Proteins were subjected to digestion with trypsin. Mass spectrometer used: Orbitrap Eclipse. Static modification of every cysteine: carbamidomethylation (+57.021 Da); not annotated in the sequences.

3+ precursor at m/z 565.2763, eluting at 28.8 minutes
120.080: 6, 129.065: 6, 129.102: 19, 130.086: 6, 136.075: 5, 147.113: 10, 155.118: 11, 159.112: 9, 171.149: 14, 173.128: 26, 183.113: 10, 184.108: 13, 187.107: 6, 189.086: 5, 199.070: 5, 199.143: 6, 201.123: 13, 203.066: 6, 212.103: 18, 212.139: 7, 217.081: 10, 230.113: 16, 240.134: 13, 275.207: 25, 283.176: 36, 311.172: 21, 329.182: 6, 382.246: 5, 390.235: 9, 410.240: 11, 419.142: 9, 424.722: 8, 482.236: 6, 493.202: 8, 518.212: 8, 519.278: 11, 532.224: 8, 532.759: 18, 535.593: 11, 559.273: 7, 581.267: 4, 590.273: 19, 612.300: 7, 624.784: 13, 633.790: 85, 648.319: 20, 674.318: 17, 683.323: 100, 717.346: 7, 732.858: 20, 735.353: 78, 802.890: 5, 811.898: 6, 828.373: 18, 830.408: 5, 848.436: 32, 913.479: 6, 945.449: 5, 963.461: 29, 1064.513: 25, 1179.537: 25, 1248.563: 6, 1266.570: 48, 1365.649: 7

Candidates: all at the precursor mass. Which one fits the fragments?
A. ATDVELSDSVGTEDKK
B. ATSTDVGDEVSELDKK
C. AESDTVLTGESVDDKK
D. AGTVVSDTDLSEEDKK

Final answer: D, AGTVVSDTDLSEEDKK. Tally of matched b and y ions: 5 for A, 4 for B, 4 for C and 23 for D.

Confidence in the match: 99%
Peak identities: 129.065 b2, 129.102 y1-H2O, 130.086 y1-NH3, 147.113 y1, 171.149 internal-VV-CO, 173.128 internal-TV-CO, 183.113 internal-TV-H2O, 187.107 y3-NH3^2, 189.086 internal-DT-CO, 199.070 internal-DT-H2O, 199.143 internal-VV, 201.123 internal-TV, 203.066 internal-SD, 212.103 b3-H2O, 217.081 internal-DT, 230.113 b3, 275.207 y2, 311.172 b4-H2O, 329.182 b4, 390.235 y3, 410.240 b5-H2O, 419.142 internal-SDTD, 424.722 y7^2, 482.236 y8^2, 519.278 y4, 532.759 y9^2, 559.273 precursor-H2O^3, 581.267 y10-H2O^2, 590.273 y10^2, 612.300 b7-H2O, 624.784 y11-H2O^2, 633.790 y11^2, 648.319 y5, 674.318 y12-H2O^2, 683.323 y12^2, 717.346 y6-H2O, 732.858 y13^2, 735.353 y6, 802.890 y15-H2O^2, 811.898 y15^2, 828.373 b9-H2O, 848.436 y7, 945.449 y8-H2O, 963.461 y8, 1064.513 y9, 1179.537 y10, 1248.563 y11-H2O, 1266.570 y11, 1365.649 y12